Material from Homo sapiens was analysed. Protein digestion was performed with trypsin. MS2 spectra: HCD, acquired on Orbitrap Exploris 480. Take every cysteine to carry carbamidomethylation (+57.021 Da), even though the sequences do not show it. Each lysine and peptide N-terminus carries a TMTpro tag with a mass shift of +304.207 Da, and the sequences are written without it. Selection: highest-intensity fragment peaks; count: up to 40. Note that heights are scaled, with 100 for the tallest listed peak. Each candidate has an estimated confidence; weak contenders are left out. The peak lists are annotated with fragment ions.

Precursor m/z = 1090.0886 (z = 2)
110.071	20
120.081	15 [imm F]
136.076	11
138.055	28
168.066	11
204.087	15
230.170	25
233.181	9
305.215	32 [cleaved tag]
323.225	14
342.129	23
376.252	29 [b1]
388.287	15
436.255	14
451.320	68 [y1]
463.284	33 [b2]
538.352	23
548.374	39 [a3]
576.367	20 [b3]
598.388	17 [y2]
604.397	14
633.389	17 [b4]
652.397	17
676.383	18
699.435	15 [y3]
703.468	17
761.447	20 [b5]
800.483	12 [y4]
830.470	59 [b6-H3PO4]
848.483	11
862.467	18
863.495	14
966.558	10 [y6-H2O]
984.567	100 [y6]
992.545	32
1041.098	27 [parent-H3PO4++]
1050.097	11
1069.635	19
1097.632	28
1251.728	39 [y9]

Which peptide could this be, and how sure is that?
ASIGQS[Phospho]PGLPSTTFK
Match probability: 99%

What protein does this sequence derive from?
Regulation of nuclear pre-mRNA domain-containing protein 2 (RPRD2, Q5VT52), residues 609 to 623.